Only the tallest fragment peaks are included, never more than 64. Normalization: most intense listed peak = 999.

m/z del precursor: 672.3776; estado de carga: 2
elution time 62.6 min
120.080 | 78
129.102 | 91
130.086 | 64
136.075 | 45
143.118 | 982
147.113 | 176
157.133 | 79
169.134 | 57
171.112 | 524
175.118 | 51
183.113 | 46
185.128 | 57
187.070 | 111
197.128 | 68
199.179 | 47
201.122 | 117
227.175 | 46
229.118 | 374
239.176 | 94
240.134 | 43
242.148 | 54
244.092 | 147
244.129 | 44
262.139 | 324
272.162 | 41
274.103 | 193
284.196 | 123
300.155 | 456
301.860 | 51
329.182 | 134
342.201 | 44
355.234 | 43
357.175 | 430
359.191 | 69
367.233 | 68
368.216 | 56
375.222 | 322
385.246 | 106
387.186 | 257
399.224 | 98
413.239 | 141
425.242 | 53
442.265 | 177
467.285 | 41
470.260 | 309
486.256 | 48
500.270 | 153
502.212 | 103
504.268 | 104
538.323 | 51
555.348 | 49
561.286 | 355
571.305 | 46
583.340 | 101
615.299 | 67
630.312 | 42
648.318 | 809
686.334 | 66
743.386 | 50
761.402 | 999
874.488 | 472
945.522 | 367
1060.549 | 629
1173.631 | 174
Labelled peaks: 129.102: y1-H2O | 130.086: y1-NH3 | 143.118: a2 | 147.113: y1 | 157.133: int AI-CO | 171.112: b2 | 183.113: int LS-H2O | 185.128: int AI | 187.070: int DA | 199.179: int II-CO | 201.122: int LS | 227.175: int II | 229.118: int ID | 244.129: y2-H2O | 262.139: y2 | 274.103: int SGE | 284.196: b3 | 300.155: int IDA | 342.201: int IID | 375.222: y3 | 385.246: int AILS | 387.186: int LSGE | 399.224: b4 | 413.239: int IIDA | 442.265: a5 | 470.260: b5 | 486.256: y4-H2O | 504.268: y4 | 555.348: a6 | 561.286: y5 | 583.340: b6 | 630.312: y6-H2O | 648.318: y6 | 743.386: y7-H2O | 761.402: y7 | 874.488: y8 | 945.522: y9 | 1060.549: y10 | 1173.631: y11
ID: GIIDAILSGEIDK
Probability: 0.99
Not ruled out: none close
Chemical formula: C59H102N14O21; Precursor mass error: +4.6 ppm; Share of listed intensity explained: 82%; Bonds covered: 11 of 12; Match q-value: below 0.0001; Measured neutral mass: 1342.741 Da

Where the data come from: Proteolysis was carried out with trypsin. Mass spectrometer Q Exactive, fragmentation HCD.